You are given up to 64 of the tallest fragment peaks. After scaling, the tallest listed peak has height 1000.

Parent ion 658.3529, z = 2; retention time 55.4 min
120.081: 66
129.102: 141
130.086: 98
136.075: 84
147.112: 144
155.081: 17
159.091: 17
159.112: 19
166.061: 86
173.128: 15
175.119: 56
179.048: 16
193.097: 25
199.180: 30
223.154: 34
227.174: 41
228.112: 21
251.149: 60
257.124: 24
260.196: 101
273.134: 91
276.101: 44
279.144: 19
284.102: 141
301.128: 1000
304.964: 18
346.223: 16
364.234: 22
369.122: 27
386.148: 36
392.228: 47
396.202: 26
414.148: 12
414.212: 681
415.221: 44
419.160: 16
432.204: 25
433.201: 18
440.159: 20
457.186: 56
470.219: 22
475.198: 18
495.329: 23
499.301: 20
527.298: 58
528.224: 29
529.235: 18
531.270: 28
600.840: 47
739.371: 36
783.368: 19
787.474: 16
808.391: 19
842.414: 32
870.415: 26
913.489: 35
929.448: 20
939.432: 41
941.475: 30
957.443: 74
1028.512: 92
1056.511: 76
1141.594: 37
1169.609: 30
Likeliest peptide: DQREPLMSVLK
How sure: 99%
Modified residues: none
Chemical formula: C56H98N16O18S
Error: -4.0 ppm
Intensity explained: 23%
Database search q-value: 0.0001
Species: Mus musculus
Observed mass: 1314.691 Da
Residues whose order the peaks leave open: Q2-E4, P5-L6
Matched peaks: y1+ 147.11, y2+ 260.20, y7+ 787.47, y10++ 600.84, b4+ 529.24, b6+ 739.37, b7+ 870.42, b8+ 957.44, b9+ 1056.51, y1-H2O+ 129.10, y1-NH3+ 130.09, b8-H2O+ 939.43, b8-H2O++ 470.22, a7+ 842.41, a8+ 929.45, a9+ 1028.51

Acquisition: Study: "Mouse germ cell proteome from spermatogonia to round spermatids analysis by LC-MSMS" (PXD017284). The sample was sourced from Mus musculus. Recorded for this sample: material: male germ cells; fraction: fraction 3. The enzyme used for digestion was trypsin. The peptide ions were fragmented by HCD; the mass spectrometer was Q Exactive HF.